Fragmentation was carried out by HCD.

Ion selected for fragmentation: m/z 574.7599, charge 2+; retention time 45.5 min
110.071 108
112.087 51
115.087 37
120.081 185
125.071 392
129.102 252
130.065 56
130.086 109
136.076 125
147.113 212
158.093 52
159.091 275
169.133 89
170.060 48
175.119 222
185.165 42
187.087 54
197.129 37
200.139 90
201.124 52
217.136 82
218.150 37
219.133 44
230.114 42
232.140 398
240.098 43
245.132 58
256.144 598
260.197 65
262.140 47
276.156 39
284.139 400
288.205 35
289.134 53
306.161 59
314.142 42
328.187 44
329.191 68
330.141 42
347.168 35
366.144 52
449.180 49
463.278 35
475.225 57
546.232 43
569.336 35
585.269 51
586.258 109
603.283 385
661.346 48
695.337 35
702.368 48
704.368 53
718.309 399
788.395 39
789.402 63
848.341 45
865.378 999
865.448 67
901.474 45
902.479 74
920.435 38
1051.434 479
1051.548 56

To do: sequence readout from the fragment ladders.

Taking the precursor at m/z 574.7599 with its charge of 2+, we get a neutral mass of 1147.505 Da.

In the y series, reading runs from the C-terminus and begins at water plus a proton (19.018):
y1 175.119: +156.101 = R
y2 232.140: +57.021 = G
y3 347.168: +115.028 = a gap consistent with D
y4 475.225: +128.057 = Q
y5 603.283: +128.058 = Q
y6 718.309: +115.026 = D
y7 865.378: +147.069 = F
Step from the last y ion to MH+: 283.13 = tentatively P + W, order unknown

b ions read from the N-terminal end; the starting point is a proton (1.007):
b2 284.139: +283.132 = tentatively P + W, order unknown
b4 546.232: +262.093 = tentatively D + F, or M + M, order unknown

So far the sequence reads {283.132}FDQQ{115.028}GR, with masses in place of the unread parts.

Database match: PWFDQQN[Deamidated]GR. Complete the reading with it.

283.132: PW, 283.132 by calculation
115.028: N[Deamidated], 115.027 by calculation
Its calculated mass is 1147.505 Da, and the precursor gives 1147.505.

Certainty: 99%
Matched peaks: 112.087 -> imm(R-NH3); 120.081 -> imm(F); 158.093 -> y1-NH3; 159.091 -> imm(W); 175.119 -> y1; 232.140 -> y2; 256.144 -> a2; 284.139 -> b2; 330.141 -> y3-NH3; 347.168 -> y3; 449.180 -> internal WFD; 475.225 -> y4; 546.232 -> b4; 586.258 -> y5-NH3; 603.283 -> y5; 718.309 -> y6; 865.378 -> y7